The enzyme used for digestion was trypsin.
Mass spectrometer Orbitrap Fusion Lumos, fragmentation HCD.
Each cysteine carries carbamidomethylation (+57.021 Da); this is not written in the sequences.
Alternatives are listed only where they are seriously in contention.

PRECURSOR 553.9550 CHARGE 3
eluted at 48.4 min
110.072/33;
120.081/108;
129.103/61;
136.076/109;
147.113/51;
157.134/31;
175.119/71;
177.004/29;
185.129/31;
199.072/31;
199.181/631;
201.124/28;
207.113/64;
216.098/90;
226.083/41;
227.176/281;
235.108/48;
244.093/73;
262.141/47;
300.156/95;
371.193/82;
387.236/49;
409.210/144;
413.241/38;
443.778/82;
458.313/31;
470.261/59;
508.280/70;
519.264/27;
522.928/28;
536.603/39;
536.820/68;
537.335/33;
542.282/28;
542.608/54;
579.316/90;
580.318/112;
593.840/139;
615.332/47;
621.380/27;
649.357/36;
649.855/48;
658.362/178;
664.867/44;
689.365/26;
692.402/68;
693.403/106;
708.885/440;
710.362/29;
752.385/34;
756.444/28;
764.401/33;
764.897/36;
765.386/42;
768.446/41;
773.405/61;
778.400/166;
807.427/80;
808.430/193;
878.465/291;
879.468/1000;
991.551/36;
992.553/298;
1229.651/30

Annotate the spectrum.
* 175.12 = y1 +R
* 387.24 = y6²⁺
* 443.78 = y7²⁺ +L
* 536.82 = y8²⁺ +W
* 593.84 = y9²⁺ +N
* 658.36 = y10²⁺ +E
* 708.89 = y11²⁺ +T
* 773.41 = y12²⁺ +E
* 244.09 = b2 +NE
* 756.44 = y6-NH3
* 649.36 = y10-H2O²⁺
* 764.40 = y12-H2O²⁺
* 764.90 = y12-NH3²⁺
* 226.08 = b2-H2O
* 216.10 = a2
* 649.86 = y10-H2O²⁺ isotope

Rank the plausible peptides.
{"NETENWLLETVRR": "very strong"}